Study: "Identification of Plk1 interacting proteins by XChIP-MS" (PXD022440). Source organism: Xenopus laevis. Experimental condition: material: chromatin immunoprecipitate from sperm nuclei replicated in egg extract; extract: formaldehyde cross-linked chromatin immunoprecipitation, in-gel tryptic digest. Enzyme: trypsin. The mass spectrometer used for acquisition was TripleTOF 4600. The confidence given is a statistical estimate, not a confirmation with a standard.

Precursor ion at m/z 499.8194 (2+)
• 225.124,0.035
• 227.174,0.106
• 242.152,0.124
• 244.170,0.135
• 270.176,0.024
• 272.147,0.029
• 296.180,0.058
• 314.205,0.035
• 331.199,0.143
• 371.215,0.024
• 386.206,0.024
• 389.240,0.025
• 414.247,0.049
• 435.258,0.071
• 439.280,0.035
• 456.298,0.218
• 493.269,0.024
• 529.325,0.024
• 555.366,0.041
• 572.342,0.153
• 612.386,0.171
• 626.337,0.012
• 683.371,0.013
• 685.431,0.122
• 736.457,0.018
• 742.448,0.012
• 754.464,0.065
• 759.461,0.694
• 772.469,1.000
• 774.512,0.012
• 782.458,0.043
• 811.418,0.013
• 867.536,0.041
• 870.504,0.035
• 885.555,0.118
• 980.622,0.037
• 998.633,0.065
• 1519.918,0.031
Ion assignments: y2 +PK 244.170, y3 +S 331.199, y6 +AGL 572.342, y7 +L 685.431, y8 +S 772.469, y9 +L 885.555, b2 +IL 227.174, b3 +S 314.205, y5-H2O(2+) 242.152, y8-H2O 754.464, y9-H2O 867.536, prec 998.633
Candidate sequences:
* ILSLAGLSPK, 99%
Elemental formula: C46H83N11O13; Backbone bonds with an ion: 6 of 9; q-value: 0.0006; Measured neutral mass: 997.624 Da; Residues the ladder does not order: A5-L7, P9-K10
Looks chimeric with: IQFGVPLAR, 2+, precursor 500.80. Ions: y4 456.298, y5 555.366, y6 612.386, y7 759.461